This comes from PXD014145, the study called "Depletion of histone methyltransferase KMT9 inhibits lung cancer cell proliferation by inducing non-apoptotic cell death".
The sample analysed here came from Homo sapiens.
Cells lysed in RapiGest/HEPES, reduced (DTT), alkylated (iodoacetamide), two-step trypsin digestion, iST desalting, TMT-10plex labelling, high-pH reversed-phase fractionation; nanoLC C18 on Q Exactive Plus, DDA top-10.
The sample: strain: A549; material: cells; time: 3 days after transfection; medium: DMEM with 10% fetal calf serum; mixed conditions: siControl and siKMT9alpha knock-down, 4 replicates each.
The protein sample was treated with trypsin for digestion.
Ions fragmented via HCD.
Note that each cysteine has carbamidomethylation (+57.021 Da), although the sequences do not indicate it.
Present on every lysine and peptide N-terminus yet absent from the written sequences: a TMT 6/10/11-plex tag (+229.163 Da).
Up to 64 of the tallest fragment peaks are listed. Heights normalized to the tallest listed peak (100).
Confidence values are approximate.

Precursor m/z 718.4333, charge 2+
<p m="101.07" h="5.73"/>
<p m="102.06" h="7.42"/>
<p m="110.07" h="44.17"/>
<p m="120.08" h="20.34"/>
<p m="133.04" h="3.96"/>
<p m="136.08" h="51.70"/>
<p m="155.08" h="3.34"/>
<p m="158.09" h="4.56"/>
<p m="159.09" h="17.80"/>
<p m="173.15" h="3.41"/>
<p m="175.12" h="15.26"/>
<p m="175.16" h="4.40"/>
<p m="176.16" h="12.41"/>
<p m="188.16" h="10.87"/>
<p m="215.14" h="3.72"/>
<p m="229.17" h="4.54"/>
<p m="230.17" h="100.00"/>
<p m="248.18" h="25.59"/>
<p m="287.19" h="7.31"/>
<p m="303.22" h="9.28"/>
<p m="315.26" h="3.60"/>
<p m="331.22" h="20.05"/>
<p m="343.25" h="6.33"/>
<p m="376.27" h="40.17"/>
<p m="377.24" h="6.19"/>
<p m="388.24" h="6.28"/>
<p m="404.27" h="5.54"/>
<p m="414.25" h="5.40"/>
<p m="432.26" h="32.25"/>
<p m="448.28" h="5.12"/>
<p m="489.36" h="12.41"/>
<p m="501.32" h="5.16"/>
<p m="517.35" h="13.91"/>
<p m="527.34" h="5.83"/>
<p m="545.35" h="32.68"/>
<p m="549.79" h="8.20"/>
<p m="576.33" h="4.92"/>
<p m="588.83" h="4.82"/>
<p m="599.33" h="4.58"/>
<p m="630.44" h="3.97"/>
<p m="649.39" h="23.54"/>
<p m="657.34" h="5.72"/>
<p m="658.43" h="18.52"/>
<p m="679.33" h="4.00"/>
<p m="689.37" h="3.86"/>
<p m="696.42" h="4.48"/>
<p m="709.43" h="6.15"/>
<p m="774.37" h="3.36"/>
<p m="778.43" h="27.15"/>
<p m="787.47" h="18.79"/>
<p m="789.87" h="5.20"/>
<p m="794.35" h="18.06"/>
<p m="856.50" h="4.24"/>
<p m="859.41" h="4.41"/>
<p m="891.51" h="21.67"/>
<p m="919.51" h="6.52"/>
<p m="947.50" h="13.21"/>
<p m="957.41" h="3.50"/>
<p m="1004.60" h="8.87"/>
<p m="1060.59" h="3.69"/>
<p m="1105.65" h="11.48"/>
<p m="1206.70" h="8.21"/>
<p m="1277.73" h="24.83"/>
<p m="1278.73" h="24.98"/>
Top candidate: TTIIECLK (very strong, 99%)
Chemical formula: C58[13C]8H116N12[15N]2O18S | Precursor mass error: -0.1 ppm | Matched intensity: 53% | Backbone bonds with an ion: 7 of 7 | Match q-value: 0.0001 | Protein: DNA repair protein RAD50 (RAD50, Q92878) | Protein positions: 43-50 | Precursor neutral mass: 1434.852 Da | Residues whose order the peaks leave open: none
Assigned peaks: E immonium (102.06), C(cam) immonium (133.04), intact tag (230.17), a1 (303.22), b1 (331.22), y1 (376.27), a2 (404.27), b2-H2O (414.25), b2 (432.26), y2 (489.36), a3 (517.35), b3-H2O (527.34), b3 (545.35), a4 (630.44), y3 (649.39), b4 (658.43), precursor-H2O(2+) (709.43), y4 (778.43), b5 (787.47), y5 (891.51), a6 (919.51), b6 (947.50), y6 (1004.60), b7 (1060.59), y7 (1105.65)